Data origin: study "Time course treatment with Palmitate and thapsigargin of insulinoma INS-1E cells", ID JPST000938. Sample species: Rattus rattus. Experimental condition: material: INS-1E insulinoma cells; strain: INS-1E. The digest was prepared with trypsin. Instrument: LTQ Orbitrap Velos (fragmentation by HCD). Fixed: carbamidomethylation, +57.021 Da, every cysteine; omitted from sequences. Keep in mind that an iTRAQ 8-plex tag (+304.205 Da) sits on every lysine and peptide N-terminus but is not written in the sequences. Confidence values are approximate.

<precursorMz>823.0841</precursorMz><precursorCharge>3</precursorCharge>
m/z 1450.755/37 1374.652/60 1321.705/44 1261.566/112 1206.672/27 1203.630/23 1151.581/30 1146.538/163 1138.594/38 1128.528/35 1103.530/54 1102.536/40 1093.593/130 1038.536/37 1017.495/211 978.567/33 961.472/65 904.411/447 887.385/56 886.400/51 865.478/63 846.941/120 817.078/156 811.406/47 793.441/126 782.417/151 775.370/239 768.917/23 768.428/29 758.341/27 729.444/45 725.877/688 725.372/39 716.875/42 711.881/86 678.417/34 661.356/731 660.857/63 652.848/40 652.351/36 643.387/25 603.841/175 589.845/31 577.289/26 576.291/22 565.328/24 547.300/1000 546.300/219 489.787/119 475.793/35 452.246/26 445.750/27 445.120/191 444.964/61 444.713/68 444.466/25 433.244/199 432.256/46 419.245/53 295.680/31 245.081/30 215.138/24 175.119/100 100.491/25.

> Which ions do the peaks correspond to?
175.119 y1; 245.081 DE internal; 295.680 b2(2+); 432.256 y4; 433.244 b4(2+); 489.787 b5(2+); 546.300 y5; 547.300 b6(2+); 603.841 b7(2+); 652.351 b8-18(2+); 652.848 b8-17(2+); 661.356 b8(2+); 716.875 b9-18(2+); 725.877 b9(2+); 758.341 y7-17; 775.370 y7; 782.417 b10(2+); 817.078 precursor-18(3+); 846.941 b11(2+); 865.478 b4; 886.400 y8-18; 887.385 y8-17; 904.411 y8; 961.472 b13(2+); 978.567 b5; 1017.495 y9; 1093.593 b6; 1128.528 y10-18; 1146.538 y10; 1206.672 b7; 1261.566 y11; 1321.705 b8; 1374.652 y12; 1450.755 b9

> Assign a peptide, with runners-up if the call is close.
REFQLDLDEIENDNGTVR
Confidence in the match: 0.99
Next best: none close